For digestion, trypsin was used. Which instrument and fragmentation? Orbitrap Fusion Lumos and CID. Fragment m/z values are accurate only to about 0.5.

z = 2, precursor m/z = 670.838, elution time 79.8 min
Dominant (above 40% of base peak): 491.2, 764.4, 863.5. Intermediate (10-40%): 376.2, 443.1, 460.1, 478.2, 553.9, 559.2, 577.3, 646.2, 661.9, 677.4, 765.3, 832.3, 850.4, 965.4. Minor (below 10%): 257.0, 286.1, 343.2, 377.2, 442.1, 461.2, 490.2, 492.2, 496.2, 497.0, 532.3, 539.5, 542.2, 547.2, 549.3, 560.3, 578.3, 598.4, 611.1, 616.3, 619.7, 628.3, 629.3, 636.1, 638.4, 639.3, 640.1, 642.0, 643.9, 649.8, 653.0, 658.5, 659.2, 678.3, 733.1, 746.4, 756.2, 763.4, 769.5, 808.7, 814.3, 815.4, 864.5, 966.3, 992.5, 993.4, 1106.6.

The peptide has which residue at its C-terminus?
Lysine (K)

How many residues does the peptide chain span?
10 amino acid residues.

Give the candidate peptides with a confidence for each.
SFGGEVSWDK[TMT6plex] (99%)

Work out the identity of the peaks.
  376.2 y1
  377.2 y1 13C
  460.1 b5-H2O
  461.2 b5-H2O 13C
  478.2 b5
  491.2 y2
  492.2 y2 13C
  549.3 a6
  553.9 y8++
  559.2 b6-H2O
  560.3 b6-H2O 13C
  577.3 b6
  578.3 b6 13C
  646.2 b7-H2O
  661.9 prec-H2O++
  677.4 y3
  678.3 y3 13C
  746.4 y4-H2O
  764.4 y4
  765.3 y4 13C
  832.3 b8-H2O
  850.4 b8
  863.5 y5
  864.5 y5 13C
  965.4 b9
  966.3 b9 13C
  992.5 y6
  993.4 y6 13C
  1106.6 y8

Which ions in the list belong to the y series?
y1, y2, y3, y4, y5, y6 and y8.